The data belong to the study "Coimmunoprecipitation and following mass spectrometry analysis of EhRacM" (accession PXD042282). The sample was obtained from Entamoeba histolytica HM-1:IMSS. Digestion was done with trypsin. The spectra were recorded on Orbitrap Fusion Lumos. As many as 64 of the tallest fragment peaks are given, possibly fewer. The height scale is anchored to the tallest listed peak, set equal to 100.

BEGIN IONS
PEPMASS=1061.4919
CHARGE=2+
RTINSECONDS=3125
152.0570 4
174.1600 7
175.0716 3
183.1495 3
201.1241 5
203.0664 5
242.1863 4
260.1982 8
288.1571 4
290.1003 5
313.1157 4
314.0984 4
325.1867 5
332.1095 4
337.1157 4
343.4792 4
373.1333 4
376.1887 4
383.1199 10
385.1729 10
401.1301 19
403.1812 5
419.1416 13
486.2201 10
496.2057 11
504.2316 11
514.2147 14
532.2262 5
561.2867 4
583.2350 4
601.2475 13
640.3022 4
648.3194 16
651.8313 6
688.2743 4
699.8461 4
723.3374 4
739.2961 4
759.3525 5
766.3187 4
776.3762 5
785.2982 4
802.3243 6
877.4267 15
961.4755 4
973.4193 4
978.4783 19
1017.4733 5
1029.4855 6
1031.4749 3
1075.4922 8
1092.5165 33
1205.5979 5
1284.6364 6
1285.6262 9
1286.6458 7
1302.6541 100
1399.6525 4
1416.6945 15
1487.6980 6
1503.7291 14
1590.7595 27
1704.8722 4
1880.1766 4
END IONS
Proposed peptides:
1. ESDSLSSNPINTTQSDDALK (confidence 99%)
Modifications: none
Chemical formula: C85H140N24O39
Calculated monoisotopic mass: 2120.9710 Da
Bonds covered: 14 of 19
Taxon: Entamoeba histolytica
Observed mass: 2120.969 Da
Fragment matches: 1302.6541: y12, 1092.5165: y10, 1590.7595: y15, 978.4783: y9, 401.1301: b4-H2O, 648.3194: y6, 877.4267: y8, 1416.6945: y13, 1503.7291: y14, 514.2147: b5-H2O, 601.2475: b6-H2O, 419.1416: b4, 504.2316: a5, 1285.6262: y12-NH3, 1075.4922: y10-NH3, 260.1982: y2, 1284.6364: y12-H2O, 651.8313: y12^2, 802.3243: b8-H2O, 776.3762: y7, 759.3525: y7-NH3, 203.0664: int. SD, 403.1812: int. SDSL, 532.2262: b5, 201.1241: int. SL, 325.1867: int. NPI, 1205.5979: y11, 290.1003: int. SDS, 561.2867: y5, 688.2743: b7-H2O, 288.1571: int. SLS, 699.8461: y13-H2O^2, 314.0984: b3-H2O, 332.1095: b3, 242.1863: y2-H2O, 175.0716: int. SS